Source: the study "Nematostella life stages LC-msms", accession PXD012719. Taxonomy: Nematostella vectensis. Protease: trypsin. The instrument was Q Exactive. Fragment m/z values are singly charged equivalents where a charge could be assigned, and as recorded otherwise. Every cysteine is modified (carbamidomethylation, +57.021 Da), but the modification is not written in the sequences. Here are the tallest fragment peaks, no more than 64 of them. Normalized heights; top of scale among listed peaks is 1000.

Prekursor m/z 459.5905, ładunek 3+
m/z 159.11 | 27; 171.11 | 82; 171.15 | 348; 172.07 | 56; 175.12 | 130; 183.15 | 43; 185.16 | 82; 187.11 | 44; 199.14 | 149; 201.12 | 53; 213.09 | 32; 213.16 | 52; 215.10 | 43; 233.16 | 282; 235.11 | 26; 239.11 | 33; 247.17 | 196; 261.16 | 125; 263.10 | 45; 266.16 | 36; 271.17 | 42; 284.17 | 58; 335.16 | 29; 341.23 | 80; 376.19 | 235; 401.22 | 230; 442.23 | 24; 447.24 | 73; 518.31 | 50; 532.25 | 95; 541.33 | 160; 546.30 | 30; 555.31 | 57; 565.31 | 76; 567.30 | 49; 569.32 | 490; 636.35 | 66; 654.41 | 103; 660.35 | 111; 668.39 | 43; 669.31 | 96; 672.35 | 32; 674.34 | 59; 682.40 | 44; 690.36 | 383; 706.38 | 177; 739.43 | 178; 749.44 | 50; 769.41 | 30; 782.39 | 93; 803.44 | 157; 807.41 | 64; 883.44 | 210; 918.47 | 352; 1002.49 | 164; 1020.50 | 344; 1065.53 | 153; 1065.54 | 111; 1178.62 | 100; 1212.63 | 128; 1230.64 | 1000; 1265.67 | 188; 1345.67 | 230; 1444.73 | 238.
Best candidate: VVLFDIGSVYHK 99%
Mods: none | Mass error: -0.2 ppm | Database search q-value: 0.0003 | Precursor neutral mass: 1375.750 Da | Order not shown by the fragments: G7-S8
Explained peaks:
m/z 159.11 | 27 "none"; 171.11 | 82 "none"; 171.15 | 348 "a2"; 172.07 | 56 "none"; 175.12 | 130 "none"; 183.15 | 43 "none"; 185.16 | 82 "none"; 187.11 | 44 "none"; 199.14 | 149 "b2"; 201.12 | 53 "none"; 213.09 | 32 "none"; 213.16 | 52 "none"; 215.10 | 43 "none"; 233.16 | 282 "none"; 235.11 | 26 "none"; 239.11 | 33 "none"; 247.17 | 196 "none"; 261.16 | 125 "none"; 263.10 | 45 "none"; 266.16 | 36 "y2-H2O"; 271.17 | 42 "none"; 284.17 | 58 "y2"; 335.16 | 29 "none"; 341.23 | 80 "none"; 376.19 | 235 "int(LFD)"; 401.22 | 230 "none"; 442.23 | 24 "none"; 447.24 | 73 "y3"; 518.31 | 50 "none"; 532.25 | 95 "none"; 541.33 | 160 "none"; 546.30 | 30 "y4"; 555.31 | 57 "none"; 565.31 | 76 "none"; 567.30 | 49 "none"; 569.32 | 490 "none"; 636.35 | 66 "none"; 654.41 | 103 "none"; 660.35 | 111 "none"; 668.39 | 43 "none"; 669.31 | 96 "none"; 672.35 | 32 "y6-H2O"; 674.34 | 59 "none"; 682.40 | 44 "none"; 690.36 | 383 "y6"; 706.38 | 177 "none"; 739.43 | 178 "none"; 749.44 | 50 "none"; 769.41 | 30 "none"; 782.39 | 93 "none"; 803.44 | 157 "y7"; 807.41 | 64 "none"; 883.44 | 210 "none"; 918.47 | 352 "y8"; 1002.49 | 164 "none"; 1020.50 | 344 "none"; 1065.53 | 153 "none"; 1065.54 | 111 "y9"; 1178.62 | 100 "y10"; 1212.63 | 128 "none"; 1230.64 | 1000 "b11"; 1265.67 | 188 "none"; 1345.67 | 230 "none"; 1444.73 | 238 "none".